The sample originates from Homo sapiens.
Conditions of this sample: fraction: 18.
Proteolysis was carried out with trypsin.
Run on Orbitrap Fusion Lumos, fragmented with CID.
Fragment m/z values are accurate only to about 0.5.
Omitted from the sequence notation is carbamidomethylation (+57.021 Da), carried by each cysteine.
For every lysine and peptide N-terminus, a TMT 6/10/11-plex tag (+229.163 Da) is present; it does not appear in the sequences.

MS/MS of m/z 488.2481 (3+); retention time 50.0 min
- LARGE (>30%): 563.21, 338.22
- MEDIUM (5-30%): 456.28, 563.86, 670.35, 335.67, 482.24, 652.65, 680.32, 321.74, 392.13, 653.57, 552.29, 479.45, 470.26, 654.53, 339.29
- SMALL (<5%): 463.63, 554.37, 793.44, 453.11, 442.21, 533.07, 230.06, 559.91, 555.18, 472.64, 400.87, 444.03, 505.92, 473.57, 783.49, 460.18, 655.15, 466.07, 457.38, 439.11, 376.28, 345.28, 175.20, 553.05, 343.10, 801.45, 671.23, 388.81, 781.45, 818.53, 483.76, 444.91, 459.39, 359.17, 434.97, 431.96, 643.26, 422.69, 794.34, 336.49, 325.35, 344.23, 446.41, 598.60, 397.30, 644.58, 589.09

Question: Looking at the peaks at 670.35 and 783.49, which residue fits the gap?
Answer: The separation is 113.14, consistent with leucine or isoleucine (L/I) at residue mass 113.08.

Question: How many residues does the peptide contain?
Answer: A total of 10 residues.

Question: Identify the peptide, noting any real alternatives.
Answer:
- DMGHLQVDYR: high, 99%

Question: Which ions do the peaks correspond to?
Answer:
338.22	y2 +YR
552.29	y4 +VD
680.32	y5 +Q
793.44	y6 +L
559.91	y9++ +MGH
670.35	b4
335.67	b4++
783.49	b5 +L
392.13	b5++
456.28	b6++ +Q
505.92	b7++ +V
563.21	b8++ +D
482.24	p-H2O+++
671.23	b4 isotope
794.34	y6 isotope

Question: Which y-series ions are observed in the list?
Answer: y2, y4, y5, y6 and y9.

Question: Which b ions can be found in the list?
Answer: b4, b5, b6, b7 and b8.

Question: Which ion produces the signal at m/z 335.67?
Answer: The identity of the m/z 335.67 peak is b4++: the first 4 residues (DMGH), charge 2+.

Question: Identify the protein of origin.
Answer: Cysteine-rich motor neuron 1 protein (CRIM1, Q9NZV1), residues 916 to 925.